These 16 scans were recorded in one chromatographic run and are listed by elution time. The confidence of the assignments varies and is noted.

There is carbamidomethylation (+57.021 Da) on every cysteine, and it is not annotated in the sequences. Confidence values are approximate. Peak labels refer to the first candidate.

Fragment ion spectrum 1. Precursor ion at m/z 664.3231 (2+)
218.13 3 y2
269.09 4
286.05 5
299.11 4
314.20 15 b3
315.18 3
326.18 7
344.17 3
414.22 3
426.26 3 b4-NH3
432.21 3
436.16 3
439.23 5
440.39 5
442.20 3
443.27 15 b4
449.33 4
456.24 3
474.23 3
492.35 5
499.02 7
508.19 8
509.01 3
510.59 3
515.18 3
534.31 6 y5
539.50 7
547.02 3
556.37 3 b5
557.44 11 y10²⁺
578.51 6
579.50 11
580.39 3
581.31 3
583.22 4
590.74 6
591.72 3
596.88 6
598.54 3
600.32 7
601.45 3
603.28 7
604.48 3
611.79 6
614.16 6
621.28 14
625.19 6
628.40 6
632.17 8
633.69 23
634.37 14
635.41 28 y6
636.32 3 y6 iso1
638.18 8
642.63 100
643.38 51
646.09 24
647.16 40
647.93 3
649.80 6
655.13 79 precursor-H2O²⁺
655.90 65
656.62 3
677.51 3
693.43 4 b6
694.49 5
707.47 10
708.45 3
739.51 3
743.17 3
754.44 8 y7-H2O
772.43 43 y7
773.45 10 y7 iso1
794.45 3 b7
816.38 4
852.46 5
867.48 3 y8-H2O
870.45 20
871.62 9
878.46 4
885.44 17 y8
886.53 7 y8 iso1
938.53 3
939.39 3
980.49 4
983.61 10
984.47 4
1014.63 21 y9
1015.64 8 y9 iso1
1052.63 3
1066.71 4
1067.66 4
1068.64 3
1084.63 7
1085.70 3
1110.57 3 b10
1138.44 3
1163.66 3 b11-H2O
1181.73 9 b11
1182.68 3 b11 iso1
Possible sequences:
* (+43.01)-GNVEIHTNAMAK	80%

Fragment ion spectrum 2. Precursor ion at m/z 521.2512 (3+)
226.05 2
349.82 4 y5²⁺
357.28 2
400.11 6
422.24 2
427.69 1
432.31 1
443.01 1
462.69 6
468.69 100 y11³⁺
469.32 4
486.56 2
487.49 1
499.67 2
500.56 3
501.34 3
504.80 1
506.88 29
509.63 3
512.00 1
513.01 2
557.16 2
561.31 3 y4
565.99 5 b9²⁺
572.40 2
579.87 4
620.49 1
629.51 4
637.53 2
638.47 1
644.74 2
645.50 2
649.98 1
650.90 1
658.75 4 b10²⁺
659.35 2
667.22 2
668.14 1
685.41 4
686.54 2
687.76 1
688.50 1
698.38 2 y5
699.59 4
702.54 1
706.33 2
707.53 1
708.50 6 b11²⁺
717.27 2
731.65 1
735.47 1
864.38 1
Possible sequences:
* (+43.01)-DLRYSGEHEWVK	80%

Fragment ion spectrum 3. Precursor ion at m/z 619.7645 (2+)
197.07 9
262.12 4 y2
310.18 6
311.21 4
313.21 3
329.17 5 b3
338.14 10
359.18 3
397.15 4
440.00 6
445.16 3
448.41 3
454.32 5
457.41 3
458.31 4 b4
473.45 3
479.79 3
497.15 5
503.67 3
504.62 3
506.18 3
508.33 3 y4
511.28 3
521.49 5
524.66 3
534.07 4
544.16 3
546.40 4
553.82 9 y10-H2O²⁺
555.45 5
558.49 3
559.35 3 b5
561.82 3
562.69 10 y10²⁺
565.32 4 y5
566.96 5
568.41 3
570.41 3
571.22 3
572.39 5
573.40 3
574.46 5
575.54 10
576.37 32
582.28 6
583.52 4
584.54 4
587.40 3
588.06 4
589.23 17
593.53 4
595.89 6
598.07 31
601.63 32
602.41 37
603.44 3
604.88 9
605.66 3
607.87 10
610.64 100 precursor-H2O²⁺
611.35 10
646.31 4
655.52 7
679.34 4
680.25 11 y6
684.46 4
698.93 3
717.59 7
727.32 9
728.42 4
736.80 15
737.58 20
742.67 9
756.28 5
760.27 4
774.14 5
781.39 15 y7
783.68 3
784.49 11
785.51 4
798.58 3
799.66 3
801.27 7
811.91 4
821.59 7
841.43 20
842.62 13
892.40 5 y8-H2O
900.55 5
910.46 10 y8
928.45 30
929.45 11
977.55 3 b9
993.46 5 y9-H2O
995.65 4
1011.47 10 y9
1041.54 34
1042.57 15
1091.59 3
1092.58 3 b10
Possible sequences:
* (+43.01)-ALTETDGDMDK	85%

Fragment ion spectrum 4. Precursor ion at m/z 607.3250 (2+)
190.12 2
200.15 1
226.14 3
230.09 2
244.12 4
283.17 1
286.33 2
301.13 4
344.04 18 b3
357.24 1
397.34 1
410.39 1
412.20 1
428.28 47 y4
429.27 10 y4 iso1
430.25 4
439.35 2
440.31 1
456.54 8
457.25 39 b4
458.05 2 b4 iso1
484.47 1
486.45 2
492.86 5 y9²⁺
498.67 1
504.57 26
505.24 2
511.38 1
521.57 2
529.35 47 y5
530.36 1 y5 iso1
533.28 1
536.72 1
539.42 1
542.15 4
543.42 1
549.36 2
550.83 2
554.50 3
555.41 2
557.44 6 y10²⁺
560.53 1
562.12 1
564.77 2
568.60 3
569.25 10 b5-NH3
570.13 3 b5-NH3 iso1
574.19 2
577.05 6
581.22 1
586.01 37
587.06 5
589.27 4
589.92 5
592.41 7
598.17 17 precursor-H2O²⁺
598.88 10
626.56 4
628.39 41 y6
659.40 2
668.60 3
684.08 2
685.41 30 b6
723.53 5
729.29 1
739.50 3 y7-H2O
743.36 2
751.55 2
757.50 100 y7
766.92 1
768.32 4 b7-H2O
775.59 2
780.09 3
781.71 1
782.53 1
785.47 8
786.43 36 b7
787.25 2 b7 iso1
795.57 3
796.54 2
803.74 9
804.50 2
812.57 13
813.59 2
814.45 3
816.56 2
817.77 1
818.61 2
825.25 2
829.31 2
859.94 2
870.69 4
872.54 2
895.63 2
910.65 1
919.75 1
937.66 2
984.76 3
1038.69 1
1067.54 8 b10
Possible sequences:
* (+43.01)-GENIEVTPALK	90%

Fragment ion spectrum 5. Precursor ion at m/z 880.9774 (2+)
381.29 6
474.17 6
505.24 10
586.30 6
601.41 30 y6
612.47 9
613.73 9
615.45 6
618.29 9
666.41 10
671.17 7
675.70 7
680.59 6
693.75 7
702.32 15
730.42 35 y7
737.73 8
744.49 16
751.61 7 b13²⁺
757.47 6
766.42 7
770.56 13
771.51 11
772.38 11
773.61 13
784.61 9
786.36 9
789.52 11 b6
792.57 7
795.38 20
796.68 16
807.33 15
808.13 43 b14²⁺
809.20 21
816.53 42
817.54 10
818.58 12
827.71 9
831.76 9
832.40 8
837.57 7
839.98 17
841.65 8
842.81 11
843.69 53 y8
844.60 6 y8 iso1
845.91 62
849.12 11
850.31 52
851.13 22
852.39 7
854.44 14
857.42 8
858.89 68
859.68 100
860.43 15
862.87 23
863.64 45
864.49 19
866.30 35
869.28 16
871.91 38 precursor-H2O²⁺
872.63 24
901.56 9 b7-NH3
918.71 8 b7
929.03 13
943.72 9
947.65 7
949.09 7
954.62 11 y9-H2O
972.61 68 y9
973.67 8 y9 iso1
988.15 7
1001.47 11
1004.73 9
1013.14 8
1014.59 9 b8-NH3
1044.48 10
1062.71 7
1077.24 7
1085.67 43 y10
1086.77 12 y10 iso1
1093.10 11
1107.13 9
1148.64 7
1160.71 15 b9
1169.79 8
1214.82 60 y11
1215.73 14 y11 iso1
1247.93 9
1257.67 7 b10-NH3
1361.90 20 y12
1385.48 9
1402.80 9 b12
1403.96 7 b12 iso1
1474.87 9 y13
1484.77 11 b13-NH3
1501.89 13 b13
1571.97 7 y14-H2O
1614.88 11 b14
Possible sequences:
* K(+43.01)DLFELELENGAVLK	45%
* (+43.01)-KDLFELELENGAVLK	40%

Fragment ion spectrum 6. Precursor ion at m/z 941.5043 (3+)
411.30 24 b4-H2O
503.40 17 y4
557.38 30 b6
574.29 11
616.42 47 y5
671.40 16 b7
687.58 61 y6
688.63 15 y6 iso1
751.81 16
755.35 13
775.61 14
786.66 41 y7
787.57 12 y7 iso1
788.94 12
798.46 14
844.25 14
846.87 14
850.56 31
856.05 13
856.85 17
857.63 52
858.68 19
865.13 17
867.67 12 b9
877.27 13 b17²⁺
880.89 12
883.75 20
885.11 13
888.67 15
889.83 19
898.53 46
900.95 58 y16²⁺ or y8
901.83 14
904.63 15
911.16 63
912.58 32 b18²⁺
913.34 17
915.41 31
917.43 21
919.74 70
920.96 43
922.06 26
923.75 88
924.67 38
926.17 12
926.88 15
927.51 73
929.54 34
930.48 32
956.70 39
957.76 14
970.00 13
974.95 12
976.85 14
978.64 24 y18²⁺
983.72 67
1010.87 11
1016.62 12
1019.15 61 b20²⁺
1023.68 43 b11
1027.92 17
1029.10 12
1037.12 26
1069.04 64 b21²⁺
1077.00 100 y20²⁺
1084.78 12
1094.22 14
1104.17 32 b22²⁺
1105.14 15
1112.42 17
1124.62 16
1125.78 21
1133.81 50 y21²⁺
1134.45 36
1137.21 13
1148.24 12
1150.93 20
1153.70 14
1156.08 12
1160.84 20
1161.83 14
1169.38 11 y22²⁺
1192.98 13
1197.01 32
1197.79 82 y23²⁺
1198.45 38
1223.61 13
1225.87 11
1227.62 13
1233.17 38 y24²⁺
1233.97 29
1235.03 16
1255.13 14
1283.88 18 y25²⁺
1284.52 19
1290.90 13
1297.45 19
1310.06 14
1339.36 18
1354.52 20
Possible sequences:
* (+43.01)-NVTAGANPVGVRKGMEQAVNVAIENLK	85%

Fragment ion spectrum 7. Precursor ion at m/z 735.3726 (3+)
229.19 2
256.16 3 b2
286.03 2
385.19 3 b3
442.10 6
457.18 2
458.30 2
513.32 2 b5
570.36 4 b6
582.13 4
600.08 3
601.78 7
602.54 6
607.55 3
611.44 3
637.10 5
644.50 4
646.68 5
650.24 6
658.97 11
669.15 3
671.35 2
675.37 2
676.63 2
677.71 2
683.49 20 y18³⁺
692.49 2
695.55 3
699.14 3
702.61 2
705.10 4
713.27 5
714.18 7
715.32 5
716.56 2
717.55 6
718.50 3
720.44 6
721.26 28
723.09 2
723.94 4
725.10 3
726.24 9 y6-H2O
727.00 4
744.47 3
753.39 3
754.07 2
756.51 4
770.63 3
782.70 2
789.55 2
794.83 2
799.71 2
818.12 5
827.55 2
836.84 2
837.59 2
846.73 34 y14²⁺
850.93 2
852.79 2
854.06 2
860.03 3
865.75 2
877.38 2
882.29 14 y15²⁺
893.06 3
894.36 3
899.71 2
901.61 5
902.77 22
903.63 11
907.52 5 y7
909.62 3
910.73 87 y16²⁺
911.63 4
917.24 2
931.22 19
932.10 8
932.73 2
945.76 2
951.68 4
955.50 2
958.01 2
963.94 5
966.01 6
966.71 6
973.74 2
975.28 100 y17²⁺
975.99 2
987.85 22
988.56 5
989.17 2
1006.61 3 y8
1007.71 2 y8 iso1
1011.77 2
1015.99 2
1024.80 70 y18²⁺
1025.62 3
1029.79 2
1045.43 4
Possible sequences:
* (+43.01)-IVEGAGETLERVYHETVMK	85%

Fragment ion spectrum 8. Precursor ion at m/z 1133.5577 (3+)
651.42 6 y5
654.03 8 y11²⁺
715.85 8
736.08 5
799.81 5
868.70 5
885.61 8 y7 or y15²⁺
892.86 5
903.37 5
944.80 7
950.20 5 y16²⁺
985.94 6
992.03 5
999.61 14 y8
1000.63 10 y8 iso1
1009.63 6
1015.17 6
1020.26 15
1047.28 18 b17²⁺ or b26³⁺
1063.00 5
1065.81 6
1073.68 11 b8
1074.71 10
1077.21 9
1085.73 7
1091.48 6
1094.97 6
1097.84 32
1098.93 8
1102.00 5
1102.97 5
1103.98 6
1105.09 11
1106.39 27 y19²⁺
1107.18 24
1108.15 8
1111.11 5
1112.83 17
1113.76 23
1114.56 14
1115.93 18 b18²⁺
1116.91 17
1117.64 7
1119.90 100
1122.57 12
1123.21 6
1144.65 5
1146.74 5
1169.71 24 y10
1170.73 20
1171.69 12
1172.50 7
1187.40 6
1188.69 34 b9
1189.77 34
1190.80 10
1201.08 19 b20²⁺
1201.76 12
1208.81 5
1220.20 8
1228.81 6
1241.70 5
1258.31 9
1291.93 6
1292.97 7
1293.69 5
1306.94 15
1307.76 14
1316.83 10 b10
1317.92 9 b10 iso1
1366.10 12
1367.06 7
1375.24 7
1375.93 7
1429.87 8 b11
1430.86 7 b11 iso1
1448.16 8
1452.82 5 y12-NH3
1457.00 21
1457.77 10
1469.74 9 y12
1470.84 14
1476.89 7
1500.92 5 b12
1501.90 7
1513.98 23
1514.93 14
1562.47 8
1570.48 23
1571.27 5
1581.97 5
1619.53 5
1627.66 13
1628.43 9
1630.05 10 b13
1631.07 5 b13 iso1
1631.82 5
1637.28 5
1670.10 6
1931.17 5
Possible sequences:
* (+43.01)-YNQLLRIEDQLAETAQYHGINSFYNLNK	60%

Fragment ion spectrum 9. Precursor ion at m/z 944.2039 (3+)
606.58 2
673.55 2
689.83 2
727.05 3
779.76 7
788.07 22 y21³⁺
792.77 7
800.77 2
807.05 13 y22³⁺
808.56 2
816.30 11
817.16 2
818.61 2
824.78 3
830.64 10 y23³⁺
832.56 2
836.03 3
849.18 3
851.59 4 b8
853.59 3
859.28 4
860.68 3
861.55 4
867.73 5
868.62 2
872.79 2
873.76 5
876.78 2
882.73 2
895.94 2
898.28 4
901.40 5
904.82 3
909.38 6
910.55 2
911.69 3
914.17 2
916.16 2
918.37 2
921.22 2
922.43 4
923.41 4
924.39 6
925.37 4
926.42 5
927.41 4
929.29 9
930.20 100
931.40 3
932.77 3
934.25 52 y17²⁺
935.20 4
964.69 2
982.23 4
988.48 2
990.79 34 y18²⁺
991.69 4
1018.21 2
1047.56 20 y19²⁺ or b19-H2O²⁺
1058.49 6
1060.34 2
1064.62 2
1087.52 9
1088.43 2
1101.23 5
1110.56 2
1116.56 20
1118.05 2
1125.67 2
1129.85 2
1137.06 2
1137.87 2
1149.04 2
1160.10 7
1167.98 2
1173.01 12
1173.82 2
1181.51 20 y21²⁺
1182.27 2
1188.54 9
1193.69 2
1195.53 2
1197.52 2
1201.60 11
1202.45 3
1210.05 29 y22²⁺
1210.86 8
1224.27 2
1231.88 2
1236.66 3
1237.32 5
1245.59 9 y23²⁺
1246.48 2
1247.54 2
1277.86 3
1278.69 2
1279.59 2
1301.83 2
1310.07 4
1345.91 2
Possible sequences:
* LVEAGPK(+43.01)ILPVLPDDLIERATASLEK	45%
* (+43.01)-LVEAGPKILPVLPDDLIERATASLEK	45%

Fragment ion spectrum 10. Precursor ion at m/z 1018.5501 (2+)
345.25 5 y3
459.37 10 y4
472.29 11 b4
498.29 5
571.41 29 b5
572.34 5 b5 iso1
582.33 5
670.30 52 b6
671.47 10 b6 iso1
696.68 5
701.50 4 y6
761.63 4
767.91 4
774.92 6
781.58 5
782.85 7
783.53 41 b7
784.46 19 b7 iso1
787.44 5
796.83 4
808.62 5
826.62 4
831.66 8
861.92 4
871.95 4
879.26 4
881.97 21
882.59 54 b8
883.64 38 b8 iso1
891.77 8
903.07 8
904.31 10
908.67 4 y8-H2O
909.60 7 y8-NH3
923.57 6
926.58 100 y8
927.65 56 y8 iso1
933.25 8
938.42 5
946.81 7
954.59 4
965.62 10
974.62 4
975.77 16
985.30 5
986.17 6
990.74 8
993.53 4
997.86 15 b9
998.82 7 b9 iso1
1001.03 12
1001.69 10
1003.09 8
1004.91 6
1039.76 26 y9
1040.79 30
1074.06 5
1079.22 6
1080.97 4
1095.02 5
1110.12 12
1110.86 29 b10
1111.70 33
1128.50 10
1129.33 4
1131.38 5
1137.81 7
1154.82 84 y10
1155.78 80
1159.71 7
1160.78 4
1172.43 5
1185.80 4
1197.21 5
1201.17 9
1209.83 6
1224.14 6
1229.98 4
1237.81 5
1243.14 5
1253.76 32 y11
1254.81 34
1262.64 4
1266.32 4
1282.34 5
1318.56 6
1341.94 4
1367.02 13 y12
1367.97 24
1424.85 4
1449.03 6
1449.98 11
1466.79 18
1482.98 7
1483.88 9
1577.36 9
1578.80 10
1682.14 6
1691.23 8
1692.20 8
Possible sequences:
* (+43.01)-ELADVVLVDIPQLENPTK	90%

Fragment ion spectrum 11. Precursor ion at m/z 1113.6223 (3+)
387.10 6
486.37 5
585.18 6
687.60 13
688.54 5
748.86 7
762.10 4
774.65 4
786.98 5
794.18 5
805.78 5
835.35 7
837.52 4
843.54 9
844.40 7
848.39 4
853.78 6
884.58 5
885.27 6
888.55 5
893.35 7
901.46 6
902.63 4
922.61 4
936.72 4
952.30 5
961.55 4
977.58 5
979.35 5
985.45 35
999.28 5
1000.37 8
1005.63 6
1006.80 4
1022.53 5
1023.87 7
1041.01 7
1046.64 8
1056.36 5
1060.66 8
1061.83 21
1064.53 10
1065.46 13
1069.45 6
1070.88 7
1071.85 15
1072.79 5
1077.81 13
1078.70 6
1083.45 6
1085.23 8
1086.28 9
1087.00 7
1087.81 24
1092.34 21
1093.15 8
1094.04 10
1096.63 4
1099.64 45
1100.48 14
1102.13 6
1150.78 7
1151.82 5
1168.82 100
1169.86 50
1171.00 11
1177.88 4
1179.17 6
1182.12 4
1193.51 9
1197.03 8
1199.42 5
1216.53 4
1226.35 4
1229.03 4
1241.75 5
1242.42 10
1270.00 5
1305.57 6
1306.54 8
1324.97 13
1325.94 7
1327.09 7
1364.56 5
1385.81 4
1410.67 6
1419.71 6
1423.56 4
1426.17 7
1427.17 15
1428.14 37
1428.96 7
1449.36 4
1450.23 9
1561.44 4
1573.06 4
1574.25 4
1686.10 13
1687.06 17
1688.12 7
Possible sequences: unassigned

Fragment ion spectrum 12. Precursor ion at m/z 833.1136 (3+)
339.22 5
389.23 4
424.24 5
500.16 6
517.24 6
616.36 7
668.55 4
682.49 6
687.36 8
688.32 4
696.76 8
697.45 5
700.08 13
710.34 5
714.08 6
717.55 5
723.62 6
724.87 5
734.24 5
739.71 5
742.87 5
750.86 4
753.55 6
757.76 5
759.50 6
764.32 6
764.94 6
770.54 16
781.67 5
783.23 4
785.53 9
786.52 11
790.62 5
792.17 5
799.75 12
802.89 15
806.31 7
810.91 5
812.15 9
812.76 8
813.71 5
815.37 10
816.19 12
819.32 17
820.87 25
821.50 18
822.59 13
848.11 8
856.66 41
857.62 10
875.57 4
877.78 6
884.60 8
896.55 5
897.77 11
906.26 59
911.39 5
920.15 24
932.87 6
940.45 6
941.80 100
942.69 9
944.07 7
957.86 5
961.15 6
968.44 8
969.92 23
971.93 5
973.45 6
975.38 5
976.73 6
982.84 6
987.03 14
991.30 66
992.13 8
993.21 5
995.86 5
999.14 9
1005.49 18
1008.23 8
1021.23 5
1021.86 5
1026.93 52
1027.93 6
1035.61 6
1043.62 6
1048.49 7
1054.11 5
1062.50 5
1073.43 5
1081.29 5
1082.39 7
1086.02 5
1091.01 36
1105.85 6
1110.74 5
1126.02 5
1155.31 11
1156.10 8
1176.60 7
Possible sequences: no peptide assigned

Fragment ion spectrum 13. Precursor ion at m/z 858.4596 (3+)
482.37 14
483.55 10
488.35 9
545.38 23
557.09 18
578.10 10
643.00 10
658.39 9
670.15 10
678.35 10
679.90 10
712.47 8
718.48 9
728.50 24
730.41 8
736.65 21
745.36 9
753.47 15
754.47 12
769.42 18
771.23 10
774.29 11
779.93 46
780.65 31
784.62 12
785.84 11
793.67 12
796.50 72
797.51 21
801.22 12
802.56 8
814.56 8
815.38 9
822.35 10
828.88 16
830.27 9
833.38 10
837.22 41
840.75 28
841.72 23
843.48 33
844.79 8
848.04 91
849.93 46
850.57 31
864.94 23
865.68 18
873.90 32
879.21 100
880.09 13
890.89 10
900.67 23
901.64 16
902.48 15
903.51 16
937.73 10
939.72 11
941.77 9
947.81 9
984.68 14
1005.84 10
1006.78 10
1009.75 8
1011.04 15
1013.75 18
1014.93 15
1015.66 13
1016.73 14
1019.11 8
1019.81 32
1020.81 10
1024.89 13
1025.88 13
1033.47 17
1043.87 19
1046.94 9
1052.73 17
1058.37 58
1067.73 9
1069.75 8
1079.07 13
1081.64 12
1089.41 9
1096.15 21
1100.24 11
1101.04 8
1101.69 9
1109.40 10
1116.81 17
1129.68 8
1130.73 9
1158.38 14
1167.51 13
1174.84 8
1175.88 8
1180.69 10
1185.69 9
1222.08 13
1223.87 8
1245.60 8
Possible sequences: no peptide assigned

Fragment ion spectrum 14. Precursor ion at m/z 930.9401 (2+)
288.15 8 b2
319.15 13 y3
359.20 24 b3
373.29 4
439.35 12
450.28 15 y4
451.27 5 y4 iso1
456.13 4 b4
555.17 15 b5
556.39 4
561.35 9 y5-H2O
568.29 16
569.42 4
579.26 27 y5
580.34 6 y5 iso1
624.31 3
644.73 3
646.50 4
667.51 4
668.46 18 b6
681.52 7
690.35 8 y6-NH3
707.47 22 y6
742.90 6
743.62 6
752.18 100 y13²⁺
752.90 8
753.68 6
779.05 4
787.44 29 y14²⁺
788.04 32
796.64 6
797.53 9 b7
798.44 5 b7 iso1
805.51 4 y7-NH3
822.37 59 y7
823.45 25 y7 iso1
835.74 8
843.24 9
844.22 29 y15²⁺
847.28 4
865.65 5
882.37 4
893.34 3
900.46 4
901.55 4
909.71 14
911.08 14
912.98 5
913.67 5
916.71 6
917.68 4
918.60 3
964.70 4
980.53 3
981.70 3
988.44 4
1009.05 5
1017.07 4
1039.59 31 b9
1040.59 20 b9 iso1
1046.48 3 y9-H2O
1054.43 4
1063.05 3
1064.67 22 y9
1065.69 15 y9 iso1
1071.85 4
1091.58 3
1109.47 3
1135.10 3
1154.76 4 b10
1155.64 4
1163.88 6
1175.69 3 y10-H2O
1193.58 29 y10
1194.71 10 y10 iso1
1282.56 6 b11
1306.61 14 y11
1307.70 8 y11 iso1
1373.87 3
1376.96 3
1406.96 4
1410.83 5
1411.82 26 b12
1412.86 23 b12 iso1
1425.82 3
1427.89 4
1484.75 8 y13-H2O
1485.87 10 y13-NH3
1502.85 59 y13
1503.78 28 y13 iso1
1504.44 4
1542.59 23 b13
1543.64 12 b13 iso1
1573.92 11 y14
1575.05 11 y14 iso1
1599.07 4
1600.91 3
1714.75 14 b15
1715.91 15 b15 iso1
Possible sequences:
* (+43.01)-MIAPVLEELDQEMGDK	90%

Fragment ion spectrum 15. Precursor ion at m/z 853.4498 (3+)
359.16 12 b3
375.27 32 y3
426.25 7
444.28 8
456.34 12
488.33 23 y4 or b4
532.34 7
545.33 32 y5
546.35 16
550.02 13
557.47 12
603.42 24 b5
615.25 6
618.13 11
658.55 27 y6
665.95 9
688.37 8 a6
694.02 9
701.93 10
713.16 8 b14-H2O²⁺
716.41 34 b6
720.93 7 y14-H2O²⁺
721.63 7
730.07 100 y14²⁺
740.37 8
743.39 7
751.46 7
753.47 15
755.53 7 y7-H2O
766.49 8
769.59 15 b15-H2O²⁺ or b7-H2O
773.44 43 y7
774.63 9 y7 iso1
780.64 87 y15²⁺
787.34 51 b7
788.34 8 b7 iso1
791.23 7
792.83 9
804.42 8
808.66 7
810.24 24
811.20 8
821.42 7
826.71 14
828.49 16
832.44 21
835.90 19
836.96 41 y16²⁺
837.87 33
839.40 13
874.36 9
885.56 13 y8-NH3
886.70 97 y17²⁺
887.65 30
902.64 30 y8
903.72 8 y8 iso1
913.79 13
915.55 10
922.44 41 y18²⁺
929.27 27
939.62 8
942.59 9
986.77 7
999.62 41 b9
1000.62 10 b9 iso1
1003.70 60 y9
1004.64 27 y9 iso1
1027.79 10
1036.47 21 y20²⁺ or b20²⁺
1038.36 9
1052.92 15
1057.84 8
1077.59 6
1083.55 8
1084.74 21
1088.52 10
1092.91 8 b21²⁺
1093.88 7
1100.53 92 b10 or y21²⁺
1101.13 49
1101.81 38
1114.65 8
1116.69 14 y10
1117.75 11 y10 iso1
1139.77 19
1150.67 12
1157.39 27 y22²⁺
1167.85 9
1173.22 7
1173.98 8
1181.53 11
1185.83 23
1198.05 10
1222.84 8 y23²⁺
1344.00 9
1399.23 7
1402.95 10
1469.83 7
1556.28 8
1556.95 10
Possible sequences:
* (+43.01)-AMLEDIAVLTGGEVITEDLGLDLK	85%

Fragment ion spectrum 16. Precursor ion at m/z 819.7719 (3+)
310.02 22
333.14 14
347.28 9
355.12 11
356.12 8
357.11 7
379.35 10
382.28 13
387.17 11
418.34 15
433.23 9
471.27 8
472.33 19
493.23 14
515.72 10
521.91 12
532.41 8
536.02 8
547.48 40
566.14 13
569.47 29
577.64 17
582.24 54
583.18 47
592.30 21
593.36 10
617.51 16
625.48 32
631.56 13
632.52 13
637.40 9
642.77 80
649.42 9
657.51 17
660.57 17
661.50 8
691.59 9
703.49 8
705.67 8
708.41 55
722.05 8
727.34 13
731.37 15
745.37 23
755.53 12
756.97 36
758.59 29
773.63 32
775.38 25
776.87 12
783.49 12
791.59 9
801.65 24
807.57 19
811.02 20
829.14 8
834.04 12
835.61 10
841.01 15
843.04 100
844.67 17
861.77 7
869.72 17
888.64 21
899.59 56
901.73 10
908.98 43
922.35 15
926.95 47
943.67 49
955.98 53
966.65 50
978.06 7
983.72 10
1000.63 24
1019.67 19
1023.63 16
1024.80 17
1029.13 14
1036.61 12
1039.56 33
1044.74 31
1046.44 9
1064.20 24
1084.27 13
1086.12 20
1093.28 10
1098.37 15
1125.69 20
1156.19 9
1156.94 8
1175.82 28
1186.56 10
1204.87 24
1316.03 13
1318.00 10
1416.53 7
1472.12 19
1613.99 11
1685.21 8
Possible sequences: not identified

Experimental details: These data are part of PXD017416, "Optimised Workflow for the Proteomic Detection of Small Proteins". The sample comes from Bacillus subtilis subsp. subtilis str. 168. Proteolysis was carried out with trypsin. Fragmentation type: CID. Fragments were measured at unit resolution, so match them within 0.5 m/z.